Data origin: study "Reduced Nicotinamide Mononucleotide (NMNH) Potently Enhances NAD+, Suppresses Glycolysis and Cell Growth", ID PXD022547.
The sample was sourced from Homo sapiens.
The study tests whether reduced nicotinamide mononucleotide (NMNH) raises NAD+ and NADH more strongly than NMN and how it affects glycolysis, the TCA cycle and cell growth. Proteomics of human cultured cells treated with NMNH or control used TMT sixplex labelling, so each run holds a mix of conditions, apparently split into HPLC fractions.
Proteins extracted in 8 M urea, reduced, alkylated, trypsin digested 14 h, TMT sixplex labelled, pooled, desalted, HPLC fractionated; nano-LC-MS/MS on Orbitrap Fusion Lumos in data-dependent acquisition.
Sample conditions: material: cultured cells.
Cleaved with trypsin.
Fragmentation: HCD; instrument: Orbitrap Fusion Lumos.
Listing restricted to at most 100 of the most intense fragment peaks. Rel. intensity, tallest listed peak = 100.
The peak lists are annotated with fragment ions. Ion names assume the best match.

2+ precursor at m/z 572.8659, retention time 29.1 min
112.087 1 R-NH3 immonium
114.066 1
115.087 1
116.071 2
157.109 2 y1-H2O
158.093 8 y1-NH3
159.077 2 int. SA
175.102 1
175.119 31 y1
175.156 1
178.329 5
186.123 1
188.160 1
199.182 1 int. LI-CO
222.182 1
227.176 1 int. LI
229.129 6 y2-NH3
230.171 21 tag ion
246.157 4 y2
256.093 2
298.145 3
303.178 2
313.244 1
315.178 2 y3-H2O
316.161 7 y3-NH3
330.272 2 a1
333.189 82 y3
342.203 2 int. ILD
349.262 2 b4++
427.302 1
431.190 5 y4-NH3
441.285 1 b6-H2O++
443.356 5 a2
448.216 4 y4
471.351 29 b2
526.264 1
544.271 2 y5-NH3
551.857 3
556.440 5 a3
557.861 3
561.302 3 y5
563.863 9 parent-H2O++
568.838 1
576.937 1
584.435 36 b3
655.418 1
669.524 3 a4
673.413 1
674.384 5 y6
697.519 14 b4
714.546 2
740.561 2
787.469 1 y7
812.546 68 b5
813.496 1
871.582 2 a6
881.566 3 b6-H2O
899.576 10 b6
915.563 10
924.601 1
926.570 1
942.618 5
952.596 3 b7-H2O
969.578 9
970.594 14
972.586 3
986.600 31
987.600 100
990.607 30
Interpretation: [TMT6plex]-KLILDSAR
Estimated confidence: weak, 50%
Close rivals: K[TMT6plex]LILDSAR (weak, 45%)
Source protein: Transketolase (TKT, P29401)
Position in protein: 543-550
Taxon: Homo sapiens